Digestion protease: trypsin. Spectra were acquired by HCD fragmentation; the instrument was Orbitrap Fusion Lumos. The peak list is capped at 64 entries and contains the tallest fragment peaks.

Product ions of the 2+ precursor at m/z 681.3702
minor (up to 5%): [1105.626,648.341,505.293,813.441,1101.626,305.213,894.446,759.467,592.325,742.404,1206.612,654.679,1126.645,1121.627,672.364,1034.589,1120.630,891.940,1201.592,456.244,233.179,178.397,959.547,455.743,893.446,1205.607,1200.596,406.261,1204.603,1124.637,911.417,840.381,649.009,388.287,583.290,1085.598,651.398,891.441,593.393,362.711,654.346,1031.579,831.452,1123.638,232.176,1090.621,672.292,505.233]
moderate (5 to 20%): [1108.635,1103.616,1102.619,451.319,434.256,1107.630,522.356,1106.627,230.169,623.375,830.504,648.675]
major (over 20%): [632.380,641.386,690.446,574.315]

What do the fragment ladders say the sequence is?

A neutral mass of 1360.726 Da follows from the precursor at m/z 681.3702 with charge 2+.

Stepping through the y ions from the C-terminus, beginning from water plus a proton (19.018):
y1 451.319: +432.301 = K(+304.21)
y2 522.356: +71.037 = A
y3 593.393: +71.037 = A
y4 690.446: +97.053 = P
Going from the last y ion to the whole peptide (MH+): 671.29 = a gap that this step does not resolve

From a start of one proton (1.007), the b ions read from the N-terminal end:
b1 434.256: +433.249 = E with the terminal +304.21
b2 505.293: +71.037 = A
b3 672.292: +166.999 = S(+79.97)
b5 840.381: +168.089 = a gap that could be A + P
b6 911.417: +71.036 = A
(MH+ - H2O) less the final b ion: 432.31 = K(+304.21)

The match is (tmtpro)-EAS(ph)PAAK(tmtpro) (calculated mass 1360.725 Da).

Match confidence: 0.99
Fragment ions: y1 +K(tmtpro) (451.319); y2 +A (522.356); y3 +A (593.393); y4 +P (690.446); b1 +(tmtpro)-E (434.256); b2 +A (505.293); b3 +S(ph) (672.292); b5 +PA (840.381); b6 +A (911.417); y5-98 (759.467); y6-98 (830.504); y6-18^2+ (455.743); b3-98 (574.315); b5-98 (742.404); b6-98 (813.441); a1 (406.261); precursor-98^2+ (632.380); precursor-18^2+ (672.364); tag ion (305.213); y6-18^2+ 13C (456.244)